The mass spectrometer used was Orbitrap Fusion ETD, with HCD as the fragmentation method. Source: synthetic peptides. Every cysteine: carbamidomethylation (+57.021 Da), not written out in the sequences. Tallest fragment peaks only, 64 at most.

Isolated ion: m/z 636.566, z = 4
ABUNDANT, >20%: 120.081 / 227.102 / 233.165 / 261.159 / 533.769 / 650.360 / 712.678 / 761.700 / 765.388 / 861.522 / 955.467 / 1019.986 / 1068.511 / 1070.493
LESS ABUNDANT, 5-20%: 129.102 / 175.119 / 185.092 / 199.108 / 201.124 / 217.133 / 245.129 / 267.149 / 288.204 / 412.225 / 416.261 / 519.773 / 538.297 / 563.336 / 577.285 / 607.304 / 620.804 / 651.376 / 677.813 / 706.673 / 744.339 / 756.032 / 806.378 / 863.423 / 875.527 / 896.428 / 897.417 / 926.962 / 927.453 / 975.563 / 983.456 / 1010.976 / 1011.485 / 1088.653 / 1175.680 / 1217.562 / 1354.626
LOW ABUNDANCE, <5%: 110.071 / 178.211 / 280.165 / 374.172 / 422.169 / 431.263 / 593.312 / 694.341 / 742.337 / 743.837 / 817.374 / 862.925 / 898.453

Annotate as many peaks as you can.
110.071 -> imm. H, 120.081 -> imm. F, 175.119 -> y1, 199.108 -> PE-CO internal, 217.133 -> FP-CO internal, 227.102 -> PE internal, 233.165 -> a2, 245.129 -> FP internal, 261.159 -> b2, 288.204 -> y2, 374.172 -> FPE internal, 416.261 -> y3, 563.336 -> y4, 650.360 -> y5, 677.813 -> y11 2+, 712.678 -> y19 3+, 742.337 -> y12 2+, 761.700 -> y20 3+, 765.388 -> y6, 806.378 -> y13 2+, 862.925 -> y14 2+, 863.423 -> y14 2+ isotope, 896.428 -> y7, 897.417 -> y7 isotope, 898.453 -> y15 2+, 926.962 -> y16 2+, 927.453 -> y16 2+ isotope, 955.467 -> y17 2+, 983.456 -> y8, 1010.976 -> y18-H2O 2+, 1011.485 -> y18-H2O 2+ isotope, 1019.986 -> y18 2+, 1068.511 -> y19 2+, 1070.493 -> y9, 1217.562 -> y10, 1354.626 -> y11

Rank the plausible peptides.
1. LFFPEGGALKEHFSSMDSFQLR | secure

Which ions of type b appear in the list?
b2.

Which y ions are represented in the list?
y1, y2, y3, y4, y5, y6, y7, y8, y9, y10, y11, y12, y13, y14, y15, y16, y17, y18, y19 and y20.

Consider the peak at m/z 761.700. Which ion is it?
m/z 761.700 is due to y20 3+, that is, the last 20 residues (FPEGGALKEHFSSMDSFQLR), charge 3+.